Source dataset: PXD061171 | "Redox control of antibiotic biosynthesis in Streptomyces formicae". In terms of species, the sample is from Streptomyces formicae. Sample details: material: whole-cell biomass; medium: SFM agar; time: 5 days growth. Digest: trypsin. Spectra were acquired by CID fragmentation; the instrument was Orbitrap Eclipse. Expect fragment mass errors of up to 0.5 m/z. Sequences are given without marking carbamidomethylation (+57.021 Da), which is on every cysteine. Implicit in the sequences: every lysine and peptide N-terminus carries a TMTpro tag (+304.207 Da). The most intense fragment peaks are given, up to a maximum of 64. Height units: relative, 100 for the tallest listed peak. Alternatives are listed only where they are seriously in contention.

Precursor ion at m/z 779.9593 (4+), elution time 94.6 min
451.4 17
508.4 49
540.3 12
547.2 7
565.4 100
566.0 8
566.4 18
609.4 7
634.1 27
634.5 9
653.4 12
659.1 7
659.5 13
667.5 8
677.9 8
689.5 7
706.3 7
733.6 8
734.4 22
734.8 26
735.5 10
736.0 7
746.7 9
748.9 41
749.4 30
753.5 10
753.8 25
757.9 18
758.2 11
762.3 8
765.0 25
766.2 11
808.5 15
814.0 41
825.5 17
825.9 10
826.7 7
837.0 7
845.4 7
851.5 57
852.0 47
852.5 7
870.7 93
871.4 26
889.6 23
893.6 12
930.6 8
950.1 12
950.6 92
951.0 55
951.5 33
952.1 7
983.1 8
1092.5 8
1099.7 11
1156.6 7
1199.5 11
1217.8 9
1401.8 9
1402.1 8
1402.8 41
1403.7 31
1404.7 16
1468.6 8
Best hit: LIMQYASENIKPVTLELGGK (prob. 90%)
Mods: only the fixed ones | Calculated monoisotopic mass: 3115.8137 Da | Precursor error: -1.8 ppm | Share of listed intensity explained: 25% | Bonds covered: 5 of 19 | Observed mass: 3115.808 Da | Residues whose order the peaks leave open: L1-I10, P12-L17
Peaks accounted for:
451.4: y(1)
508.4: y(2)
565.4: y(3)
609.4: y(9)^2+
634.5: a(3)
734.8: b(10)^2+
825.5: y(10)^2+
950.6: b(11)^2+
1217.8: y(9)